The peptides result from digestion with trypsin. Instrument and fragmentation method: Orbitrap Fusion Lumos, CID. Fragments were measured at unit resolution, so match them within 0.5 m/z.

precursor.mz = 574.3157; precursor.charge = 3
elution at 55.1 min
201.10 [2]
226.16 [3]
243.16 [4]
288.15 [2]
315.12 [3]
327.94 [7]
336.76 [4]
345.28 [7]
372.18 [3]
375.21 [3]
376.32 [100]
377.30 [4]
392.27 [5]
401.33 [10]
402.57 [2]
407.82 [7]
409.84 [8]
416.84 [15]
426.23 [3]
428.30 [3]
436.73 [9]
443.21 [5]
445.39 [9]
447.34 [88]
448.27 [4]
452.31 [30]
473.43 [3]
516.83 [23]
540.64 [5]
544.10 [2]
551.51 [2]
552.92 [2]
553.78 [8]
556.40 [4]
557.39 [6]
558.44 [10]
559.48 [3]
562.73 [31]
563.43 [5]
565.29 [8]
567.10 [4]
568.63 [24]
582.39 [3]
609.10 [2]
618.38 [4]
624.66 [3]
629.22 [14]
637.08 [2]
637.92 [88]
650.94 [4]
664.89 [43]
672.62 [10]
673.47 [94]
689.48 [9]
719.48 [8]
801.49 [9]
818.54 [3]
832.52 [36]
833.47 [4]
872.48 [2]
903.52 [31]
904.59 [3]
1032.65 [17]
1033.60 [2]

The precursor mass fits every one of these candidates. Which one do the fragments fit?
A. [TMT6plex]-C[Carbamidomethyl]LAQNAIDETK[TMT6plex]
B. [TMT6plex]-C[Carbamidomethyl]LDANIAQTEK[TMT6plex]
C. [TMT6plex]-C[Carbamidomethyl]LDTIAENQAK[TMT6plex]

Result: C, [TMT6plex]-C[Carbamidomethyl]LDTIAENQAK[TMT6plex].

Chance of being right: 0.99
Annotated peaks:
- 376.32: y1+
- 673.47: b10++
- 447.34: y2+
- 637.92: b9++
- 832.52: b5+
- 903.52: b6+
- 452.31: b6++
- 568.63: prec-H2O+++
- 516.83: b7++
- 1032.65: b7+
- 416.84: b5++
- 558.44: y3-NH3+
- 689.48: y4+
- 445.39: y6++
- 801.49: y5-NH3+
- 409.84: y5++
- 719.48: b4+
- 407.82: b5-H2O++
- 345.28: y4++
- 557.39: y3-H2O+
- 377.30: y1+ isotope
- 448.27: y2+ isotope
- 833.47: b5+ isotope
- 618.38: b3+
- 818.54: y5+
- 559.48: y3-NH3+ isotope
- 904.59: b6+ isotope
- 1033.60: b7+ isotope
- 872.48: y6-NH3+